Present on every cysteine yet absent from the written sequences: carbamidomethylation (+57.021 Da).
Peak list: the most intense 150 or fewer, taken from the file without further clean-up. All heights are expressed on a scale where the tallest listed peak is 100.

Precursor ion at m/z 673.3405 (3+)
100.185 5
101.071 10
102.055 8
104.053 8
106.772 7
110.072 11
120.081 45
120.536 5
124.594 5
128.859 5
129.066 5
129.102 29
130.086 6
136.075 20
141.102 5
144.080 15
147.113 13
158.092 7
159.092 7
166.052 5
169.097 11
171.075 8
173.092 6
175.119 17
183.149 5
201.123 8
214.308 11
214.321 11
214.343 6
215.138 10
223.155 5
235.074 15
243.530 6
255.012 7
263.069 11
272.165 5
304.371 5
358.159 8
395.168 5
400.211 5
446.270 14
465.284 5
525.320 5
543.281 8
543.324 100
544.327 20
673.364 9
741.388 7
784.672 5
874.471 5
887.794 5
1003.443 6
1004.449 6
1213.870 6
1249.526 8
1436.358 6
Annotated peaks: y1 = 175.12, y4 = 446.27, y5 = 543.32, y5++ = 272.17, b2 = 263.07, b8 = 1003.44, b10 = 1249.53, y1-NH3 = 158.09, y5-H2O = 525.32, a2 = 235.07, int(PA-CO) = 141.10, int(PA) = 169.10, int(IS) = 201.12, imm M = 104.05, imm H = 110.07, imm Y = 136.08, y5 iso1 = 544.33, b8 iso1 = 1004.45
Putative peptide: N[+0.9840]M[+15.9949]VDYHLIMDLIPAISR, probability 0.80
Precursor neutral mass: 2017.000 Da

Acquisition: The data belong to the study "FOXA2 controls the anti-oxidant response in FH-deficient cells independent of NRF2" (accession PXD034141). Sample: Mus musculus. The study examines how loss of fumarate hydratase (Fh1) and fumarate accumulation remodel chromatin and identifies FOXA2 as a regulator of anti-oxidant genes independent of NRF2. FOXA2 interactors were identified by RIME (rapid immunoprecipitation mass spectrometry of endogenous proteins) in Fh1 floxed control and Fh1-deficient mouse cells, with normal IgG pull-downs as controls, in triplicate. The sample: strain: Fh1-/- clone 1 cell line; material: cells; genotype: Fh1 knockout; time: 48 hours culture; extract: RIME immunoprecipitation, on-bead tryptic digest. Proteins were digested with trypsin. The measurements used Q Exactive HF as the mass spectrometer and HCD for fragmentation.